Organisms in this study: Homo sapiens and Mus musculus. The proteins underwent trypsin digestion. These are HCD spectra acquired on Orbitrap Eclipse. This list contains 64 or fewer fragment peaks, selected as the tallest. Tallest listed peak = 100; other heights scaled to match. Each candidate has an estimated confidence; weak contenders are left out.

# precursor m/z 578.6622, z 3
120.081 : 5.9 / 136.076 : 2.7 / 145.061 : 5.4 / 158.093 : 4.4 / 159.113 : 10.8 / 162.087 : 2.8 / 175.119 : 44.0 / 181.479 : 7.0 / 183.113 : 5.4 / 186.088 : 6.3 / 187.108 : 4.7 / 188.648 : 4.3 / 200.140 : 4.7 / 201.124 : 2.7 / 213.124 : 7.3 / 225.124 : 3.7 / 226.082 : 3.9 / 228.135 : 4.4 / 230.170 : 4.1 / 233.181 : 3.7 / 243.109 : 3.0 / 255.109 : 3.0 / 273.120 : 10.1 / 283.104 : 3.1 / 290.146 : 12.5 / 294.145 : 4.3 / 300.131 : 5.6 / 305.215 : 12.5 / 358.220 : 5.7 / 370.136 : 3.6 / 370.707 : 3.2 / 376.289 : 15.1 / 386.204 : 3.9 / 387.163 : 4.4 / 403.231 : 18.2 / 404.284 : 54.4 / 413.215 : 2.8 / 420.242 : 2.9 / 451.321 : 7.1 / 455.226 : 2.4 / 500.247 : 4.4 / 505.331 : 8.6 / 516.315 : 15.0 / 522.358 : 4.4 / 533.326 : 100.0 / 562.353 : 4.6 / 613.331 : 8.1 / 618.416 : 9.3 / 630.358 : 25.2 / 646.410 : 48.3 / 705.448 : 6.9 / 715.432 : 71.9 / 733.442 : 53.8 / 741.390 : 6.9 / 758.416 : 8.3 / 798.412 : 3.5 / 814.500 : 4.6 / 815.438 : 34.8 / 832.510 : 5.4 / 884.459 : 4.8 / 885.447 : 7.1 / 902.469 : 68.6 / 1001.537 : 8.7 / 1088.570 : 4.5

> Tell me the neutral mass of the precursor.
That works out to 1732.965 Da: (m/z − 1.00728) × 3.

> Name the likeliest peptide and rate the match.
* [TMTpro]-VELSVSGQNLLDR | 0.99

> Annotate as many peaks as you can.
{"b2": 533.33, "b4-18": 715.43, "y8": 902.47, "b1": 404.28, "b4": 733.44, "b3": 646.41, "y1": 175.12, "y7": 815.44, "y5": 630.36, "y3": 403.23, "a1": 376.29, "y4": 516.32, "intact tag": 305.22, "y2": 290.15, "internal SV-28": 159.11, "y2-17": 273.12, "a3": 618.42, "y9": 1001.54, "a2": 505.33, "y6": 758.42, "y5-17": 613.33, "y8-17": 885.45, "a4": 705.45, "y6-17": 741.39, "internal GQ": 186.09, "internal GQN": 300.13, "b5": 832.51, "internal SG": 145.06, "internal LS-18": 183.11, "y8-18": 884.46, "internal NL-28": 200.14, "internal SV": 187.11, "b5-18": 814.50, "y10": 1088.57, "internal NL": 228.14, "y1-17": 158.09, "internal SGQN": 387.16, "y3-17": 386.20, "y7-17": 798.41, "y6-18^2": 370.71, "internal QN": 243.11, "internal GQNL": 413.22, "internal LS": 201.12}

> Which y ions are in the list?
y1, y2, y3, y4, y5, y6, y7, y8, y9 and y10.